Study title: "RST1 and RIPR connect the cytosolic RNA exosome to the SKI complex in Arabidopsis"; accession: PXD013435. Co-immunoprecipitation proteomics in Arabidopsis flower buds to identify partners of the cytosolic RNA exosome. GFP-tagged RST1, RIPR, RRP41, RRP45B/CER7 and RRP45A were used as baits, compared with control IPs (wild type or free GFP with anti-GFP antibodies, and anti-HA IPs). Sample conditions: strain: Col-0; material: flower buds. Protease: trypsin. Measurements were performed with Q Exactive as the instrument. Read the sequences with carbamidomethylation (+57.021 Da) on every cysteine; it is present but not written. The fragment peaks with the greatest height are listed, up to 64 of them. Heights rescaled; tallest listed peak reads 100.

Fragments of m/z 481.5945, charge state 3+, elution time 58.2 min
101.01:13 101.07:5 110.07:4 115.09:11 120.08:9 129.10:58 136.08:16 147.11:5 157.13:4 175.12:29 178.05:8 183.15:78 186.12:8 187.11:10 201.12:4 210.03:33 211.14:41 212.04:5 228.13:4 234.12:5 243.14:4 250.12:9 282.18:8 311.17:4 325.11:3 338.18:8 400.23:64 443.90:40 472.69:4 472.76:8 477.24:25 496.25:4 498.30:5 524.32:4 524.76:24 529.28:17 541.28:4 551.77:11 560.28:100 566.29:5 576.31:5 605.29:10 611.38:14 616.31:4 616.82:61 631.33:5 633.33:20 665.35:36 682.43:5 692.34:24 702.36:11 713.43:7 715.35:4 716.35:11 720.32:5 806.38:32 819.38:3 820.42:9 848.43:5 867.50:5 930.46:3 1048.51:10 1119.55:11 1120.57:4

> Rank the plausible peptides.
IPLAGGKNYEPQR, firm, 99%

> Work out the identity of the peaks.
y10++	560.28
a2	183.15
y3	400.23
y11++	616.82
b2	211.14
y12+++	443.90
y12++	665.35
y6	806.38
y1	175.12
y5	692.34
y9++	524.76
y4	529.28
immonium Y	136.08
y10-NH3++	551.77
y10	1119.55
y9	1048.51
int. PLA	282.18
int. GK	186.12
immonium Q	101.07
int. PLAGGK	524.32
int. KN	243.14
y8++	496.25